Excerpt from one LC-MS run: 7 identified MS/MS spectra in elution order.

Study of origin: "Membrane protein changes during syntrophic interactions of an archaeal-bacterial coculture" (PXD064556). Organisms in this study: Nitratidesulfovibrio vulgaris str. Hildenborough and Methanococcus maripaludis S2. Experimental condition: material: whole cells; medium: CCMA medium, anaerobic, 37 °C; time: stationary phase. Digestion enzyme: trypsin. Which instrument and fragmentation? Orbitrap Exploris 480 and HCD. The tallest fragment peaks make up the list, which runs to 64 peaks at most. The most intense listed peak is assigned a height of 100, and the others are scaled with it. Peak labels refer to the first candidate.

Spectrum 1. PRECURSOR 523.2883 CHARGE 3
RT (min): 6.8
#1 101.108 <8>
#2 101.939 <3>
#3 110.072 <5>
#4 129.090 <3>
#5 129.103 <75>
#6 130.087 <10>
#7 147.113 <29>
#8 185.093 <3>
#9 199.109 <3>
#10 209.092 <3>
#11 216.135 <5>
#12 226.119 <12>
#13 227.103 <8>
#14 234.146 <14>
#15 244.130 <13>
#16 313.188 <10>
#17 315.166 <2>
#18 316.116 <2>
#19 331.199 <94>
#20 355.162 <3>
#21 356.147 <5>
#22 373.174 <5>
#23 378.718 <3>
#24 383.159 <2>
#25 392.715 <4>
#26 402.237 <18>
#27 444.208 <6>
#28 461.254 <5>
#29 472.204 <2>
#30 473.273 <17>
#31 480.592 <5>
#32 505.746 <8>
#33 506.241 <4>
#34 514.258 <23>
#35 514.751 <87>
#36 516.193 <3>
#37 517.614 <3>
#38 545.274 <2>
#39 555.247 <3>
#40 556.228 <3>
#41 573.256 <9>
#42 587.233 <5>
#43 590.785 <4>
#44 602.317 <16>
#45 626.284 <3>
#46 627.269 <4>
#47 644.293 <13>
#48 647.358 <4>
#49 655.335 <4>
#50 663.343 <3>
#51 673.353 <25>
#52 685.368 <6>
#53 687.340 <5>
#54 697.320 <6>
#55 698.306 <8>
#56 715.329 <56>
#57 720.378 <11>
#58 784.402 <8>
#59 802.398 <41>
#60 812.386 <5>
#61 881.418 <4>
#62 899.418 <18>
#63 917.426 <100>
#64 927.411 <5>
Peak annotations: [(147.11, "y1 +K"), (685.37, "y6"), (461.25, "y8++ +HV"), (720.38, "y13++"), (480.59, "y13+++"), (647.36, "b6"), (392.72, "b7++ +H"), (129.10, "y1-H2O"), (130.09, "y1-NH3"), (663.34, "y12-NH3++"), (101.11, "a1"), (517.61, "precursor-NH3+++"), (110.07, "Imm-H")]
Suggested sequence: KPQVGHHVSHSNIK
Assignment confidence: very likely

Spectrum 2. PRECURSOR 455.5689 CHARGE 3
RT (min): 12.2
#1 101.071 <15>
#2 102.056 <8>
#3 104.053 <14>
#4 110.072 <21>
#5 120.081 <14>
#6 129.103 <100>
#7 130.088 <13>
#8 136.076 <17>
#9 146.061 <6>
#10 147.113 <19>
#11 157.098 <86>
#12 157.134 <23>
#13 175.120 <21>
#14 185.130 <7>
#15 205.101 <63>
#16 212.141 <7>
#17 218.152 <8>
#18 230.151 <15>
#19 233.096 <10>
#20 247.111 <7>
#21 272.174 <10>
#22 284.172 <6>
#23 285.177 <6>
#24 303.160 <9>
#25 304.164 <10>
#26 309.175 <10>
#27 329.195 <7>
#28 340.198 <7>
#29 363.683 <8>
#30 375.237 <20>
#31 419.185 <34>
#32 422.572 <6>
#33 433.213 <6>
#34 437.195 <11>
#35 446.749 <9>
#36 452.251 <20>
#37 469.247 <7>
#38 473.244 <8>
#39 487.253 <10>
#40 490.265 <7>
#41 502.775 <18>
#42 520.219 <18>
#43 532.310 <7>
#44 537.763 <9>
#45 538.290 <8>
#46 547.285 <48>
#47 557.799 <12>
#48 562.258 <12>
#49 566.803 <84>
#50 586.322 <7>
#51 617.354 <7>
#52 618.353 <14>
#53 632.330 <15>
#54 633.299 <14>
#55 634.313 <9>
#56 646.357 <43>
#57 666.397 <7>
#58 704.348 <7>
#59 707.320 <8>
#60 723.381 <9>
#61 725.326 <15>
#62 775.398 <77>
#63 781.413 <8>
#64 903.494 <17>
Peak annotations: [(175.12, "y1 +R"), (375.24, "y3 +SI"), (490.27, "y4 +D"), (547.29, "y5 +G"), (646.36, "y6 +V"), (775.40, "y7 +E"), (903.49, "y8 +K"), (452.25, "y8++"), (502.78, "y9++ +T"), (538.29, "y10++ +A"), (566.80, "y11++ +G"), (632.33, "y12++ +M"), (233.10, "b2 +TM"), (557.80, "y11-H2O++"), (205.10, "a2"), (129.10, "int(VG-CO)"), (157.10, "int(VG)"), (212.14, "int(TK-H2O)"), (230.15, "int(TK)"), (102.06, "Imm-E"), (104.05, "Imm-M")]
Suggested sequence: TMGATKEVGDSIR
Assignment confidence: near certain

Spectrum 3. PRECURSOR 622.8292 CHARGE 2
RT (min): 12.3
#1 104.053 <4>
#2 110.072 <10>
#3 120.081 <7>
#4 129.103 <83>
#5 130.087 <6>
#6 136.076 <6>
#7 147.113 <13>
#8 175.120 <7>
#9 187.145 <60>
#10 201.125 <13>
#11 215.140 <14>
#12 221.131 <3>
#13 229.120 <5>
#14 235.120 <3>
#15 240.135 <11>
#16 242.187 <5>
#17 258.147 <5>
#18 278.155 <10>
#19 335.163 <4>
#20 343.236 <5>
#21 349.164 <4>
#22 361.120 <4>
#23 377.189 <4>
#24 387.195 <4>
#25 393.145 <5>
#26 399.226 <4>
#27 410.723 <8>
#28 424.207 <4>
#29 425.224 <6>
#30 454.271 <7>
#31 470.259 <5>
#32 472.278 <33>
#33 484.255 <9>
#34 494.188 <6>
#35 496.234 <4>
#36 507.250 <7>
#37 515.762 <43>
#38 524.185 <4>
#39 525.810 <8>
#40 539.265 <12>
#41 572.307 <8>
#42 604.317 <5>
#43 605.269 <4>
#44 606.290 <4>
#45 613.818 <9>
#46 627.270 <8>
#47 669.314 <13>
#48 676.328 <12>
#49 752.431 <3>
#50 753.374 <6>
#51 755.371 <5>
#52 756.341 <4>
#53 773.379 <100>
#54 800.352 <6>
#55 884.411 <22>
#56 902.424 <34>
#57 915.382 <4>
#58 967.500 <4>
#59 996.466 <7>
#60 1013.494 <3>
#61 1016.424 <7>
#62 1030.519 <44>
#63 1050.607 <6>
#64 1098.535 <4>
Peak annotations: [(147.11, "y1 +K"), (278.16, "y2 +M"), (425.22, "y3 +F"), (539.27, "y4 +N"), (676.33, "y5 +H"), (773.38, "y6 +P"), (387.20, "y6++"), (902.42, "y7 +E"), (1030.52, "y8 +K"), (515.76, "y8++"), (572.31, "y9++ +L"), (215.14, "b2 +TL"), (343.24, "b3 +K"), (472.28, "b4 +E"), (410.72, "b7++ +PHN"), (967.50, "b8 +F"), (484.26, "b8++"), (1098.54, "b9 +M"), (129.10, "y1-H2O"), (130.09, "y1-NH3"), (884.41, "y7-H2O"), (1013.49, "y8-NH3"), (507.25, "y8-NH3++"), (454.27, "b4-H2O"), (187.15, "a2"), (613.82, "precursor-H2O++"), (235.12, "int(PH)"), (240.14, "int(KE-H2O)"), (242.19, "int(LK)"), (258.15, "int(KE)"), (349.16, "int(PHN)"), (496.23, "int(PHNF)"), (627.27, "int(PHNFM)"), (104.05, "Imm-M"), (110.07, "Imm-H"), (120.08, "Imm-F")]
Suggested sequence: TLKEPHNFMK
Assignment confidence: near certain

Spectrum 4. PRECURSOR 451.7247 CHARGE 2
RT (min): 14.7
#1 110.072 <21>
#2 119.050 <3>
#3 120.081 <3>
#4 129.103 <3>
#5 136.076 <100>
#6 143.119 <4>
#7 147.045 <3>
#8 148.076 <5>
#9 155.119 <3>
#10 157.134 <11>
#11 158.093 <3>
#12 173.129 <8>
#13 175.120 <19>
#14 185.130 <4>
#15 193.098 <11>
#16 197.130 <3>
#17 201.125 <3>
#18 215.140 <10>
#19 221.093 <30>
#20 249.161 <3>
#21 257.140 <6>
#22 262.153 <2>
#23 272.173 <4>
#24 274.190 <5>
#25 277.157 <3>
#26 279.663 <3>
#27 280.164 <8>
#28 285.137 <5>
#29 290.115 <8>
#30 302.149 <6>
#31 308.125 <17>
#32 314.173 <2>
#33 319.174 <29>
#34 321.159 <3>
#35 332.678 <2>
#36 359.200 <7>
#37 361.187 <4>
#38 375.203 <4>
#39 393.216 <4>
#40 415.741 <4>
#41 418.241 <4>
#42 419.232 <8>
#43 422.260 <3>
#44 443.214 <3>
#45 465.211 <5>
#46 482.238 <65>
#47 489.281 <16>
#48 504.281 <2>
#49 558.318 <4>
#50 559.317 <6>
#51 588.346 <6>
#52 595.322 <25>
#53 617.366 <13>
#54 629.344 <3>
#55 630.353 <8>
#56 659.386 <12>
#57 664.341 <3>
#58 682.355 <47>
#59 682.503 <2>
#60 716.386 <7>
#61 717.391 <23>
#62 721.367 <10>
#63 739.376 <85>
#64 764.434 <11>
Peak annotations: [(175.12, "y1 +R"), (262.15, "y2 +S"), (319.17, "y3 +G"), (482.24, "y4 +Y"), (595.32, "y5 +L"), (682.36, "y6 +S"), (739.38, "y7 +G"), (221.09, "b2 +YG"), (308.13, "b3 +S"), (158.09, "y1-NH3"), (302.15, "y3-NH3"), (465.21, "y4-NH3"), (664.34, "y6-H2O"), (332.68, "y6-H2O++"), (721.37, "y7-H2O"), (361.19, "y7-H2O++"), (290.12, "b3-H2O"), (193.10, "a2"), (443.21, "precursor-NH3++"), (173.13, "int(SL-CO)"), (201.13, "int(SL)"), (249.16, "int(LY-CO)"), (277.16, "int(LY)"), (136.08, "Imm-Y")]
Suggested sequence: YGSLYGSR
Assignment confidence: near certain
Probable second peptide in the scan: EIAVAVGSR, 2+, precursor 451.26. Ions: b3 314.17, y4 418.24, y5 489.28, y6 588.35, y7 659.39

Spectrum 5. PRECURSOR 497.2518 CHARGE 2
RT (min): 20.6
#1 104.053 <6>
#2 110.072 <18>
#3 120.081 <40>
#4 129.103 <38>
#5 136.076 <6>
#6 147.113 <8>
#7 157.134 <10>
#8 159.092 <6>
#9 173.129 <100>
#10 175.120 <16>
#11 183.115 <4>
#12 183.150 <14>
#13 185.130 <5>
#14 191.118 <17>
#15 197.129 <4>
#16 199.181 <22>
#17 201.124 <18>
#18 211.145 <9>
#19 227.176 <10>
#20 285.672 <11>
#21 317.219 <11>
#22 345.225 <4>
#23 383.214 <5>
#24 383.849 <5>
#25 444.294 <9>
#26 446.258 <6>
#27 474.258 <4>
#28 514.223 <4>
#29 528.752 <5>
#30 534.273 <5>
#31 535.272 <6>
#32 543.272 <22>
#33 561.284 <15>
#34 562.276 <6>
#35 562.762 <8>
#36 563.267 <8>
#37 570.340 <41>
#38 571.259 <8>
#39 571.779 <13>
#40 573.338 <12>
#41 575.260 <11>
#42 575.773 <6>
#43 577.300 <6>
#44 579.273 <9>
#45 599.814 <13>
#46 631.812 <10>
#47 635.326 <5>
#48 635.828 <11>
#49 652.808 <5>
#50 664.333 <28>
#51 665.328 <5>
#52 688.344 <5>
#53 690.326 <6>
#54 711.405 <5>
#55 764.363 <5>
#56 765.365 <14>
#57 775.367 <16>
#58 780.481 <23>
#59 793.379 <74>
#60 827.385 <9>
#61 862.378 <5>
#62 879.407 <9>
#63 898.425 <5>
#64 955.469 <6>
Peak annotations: [(147.11, "y1 +K"), (317.22, "y3 +GL"), (446.26, "y4 +E"), (577.30, "y5 +M"), (664.33, "y6 +S"), (793.38, "y7 +E"), (201.12, "b2 +SI"), (129.10, "y1-H2O"), (775.37, "y7-H2O"), (183.12, "b2-H2O"), (173.13, "a2"), (104.05, "Imm-M")]
Suggested sequence: SIESMEGLK
Assignment confidence: near certain

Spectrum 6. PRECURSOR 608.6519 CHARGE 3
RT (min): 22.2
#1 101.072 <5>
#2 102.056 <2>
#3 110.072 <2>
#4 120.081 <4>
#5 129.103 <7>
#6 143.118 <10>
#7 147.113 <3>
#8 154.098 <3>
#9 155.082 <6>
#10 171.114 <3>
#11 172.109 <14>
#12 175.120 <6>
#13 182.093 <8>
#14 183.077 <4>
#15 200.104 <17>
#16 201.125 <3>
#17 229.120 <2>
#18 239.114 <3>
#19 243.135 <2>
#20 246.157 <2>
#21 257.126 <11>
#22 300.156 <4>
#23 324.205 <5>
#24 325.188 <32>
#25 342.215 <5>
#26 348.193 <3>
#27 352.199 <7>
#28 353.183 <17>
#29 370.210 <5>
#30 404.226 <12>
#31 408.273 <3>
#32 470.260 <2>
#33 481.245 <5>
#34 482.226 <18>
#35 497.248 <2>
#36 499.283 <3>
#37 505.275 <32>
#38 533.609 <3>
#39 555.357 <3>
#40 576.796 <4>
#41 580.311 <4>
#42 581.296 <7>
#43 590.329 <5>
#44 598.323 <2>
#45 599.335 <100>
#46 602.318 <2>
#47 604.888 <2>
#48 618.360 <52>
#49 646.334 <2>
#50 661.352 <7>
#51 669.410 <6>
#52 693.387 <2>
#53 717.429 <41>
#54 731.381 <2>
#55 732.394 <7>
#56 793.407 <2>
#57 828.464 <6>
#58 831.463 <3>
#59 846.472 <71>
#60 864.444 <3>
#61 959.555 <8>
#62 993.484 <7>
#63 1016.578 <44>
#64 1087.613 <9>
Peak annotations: [(147.11, "y1 +K"), (661.35, "y6"), (732.39, "y7 +A"), (831.46, "y8 +V"), (646.33, "b5"), (793.41, "b6 +F"), (864.44, "b7 +A"), (993.48, "b8 +E"), (497.25, "b8++"), (129.10, "y1-H2O"), (581.30, "y11-NH3++"), (101.07, "Imm-Q"), (102.06, "Imm-E"), (120.08, "Imm-F")]
Suggested sequence: YRPQTFAEVAGQETVK
Assignment confidence: very likely
Probable second peptide in the scan: QAGIEVITGTAR, 2+, precursor 608.34. Ions: y1 175.12, b2 200.10, y2 246.16, b3 257.13, b4 370.21, y4 404.23, y5 505.28, b6 598.32, y6 618.36, y7 717.43, y8 846.47, y9 959.56, y10 1016.58, y11 1087.61

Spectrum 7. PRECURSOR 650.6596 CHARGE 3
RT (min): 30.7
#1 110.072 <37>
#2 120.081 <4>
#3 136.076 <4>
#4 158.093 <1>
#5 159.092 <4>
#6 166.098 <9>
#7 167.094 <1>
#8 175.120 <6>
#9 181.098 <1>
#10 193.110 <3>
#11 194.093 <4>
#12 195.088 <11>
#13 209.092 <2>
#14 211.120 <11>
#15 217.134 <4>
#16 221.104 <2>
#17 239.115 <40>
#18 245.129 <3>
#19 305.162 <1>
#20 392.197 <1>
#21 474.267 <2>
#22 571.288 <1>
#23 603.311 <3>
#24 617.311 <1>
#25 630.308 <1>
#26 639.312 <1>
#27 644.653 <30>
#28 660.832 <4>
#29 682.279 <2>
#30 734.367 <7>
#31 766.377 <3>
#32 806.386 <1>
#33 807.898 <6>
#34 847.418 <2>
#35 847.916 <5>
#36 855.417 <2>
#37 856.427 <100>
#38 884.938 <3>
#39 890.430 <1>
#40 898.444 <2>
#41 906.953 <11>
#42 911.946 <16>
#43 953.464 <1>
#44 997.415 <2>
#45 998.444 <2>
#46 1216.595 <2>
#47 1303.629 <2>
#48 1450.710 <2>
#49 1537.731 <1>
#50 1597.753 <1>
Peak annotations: [(175.12, "y1 +R"), (617.31, "y9++"), (660.83, "y10++ +S"), (734.37, "y11++ +F"), (807.90, "y12++ +F"), (856.43, "y13++ +P"), (571.29, "y13+++"), (906.95, "y14++ +T"), (239.12, "b2 +HT"), (630.31, "b5 +PFF"), (158.09, "y1-NH3"), (305.16, "y2-NH3"), (1216.60, "y9-NH3"), (1303.63, "y10-NH3"), (1450.71, "y11-NH3"), (1597.75, "y12-NH3"), (847.42, "y13-H2O++"), (847.92, "y13-NH3++"), (898.44, "y14-NH3++"), (221.10, "b2-H2O"), (211.12, "a2"), (644.65, "precursor-H2O+++"), (217.13, "int(PF-CO)"), (245.13, "int(PF)"), (392.20, "int(PFF)"), (110.07, "Imm-H"), (120.08, "Imm-F"), (136.08, "Imm-Y")]
Suggested sequence: HTPFFSGYRPQFYFR
Assignment confidence: near certain
Probable second peptide in the scan: HTQAEDLSDWYEGELR, 3+, precursor 650.30. Ions: y4 474.27, y5 603.31, b6 682.28, y6 766.38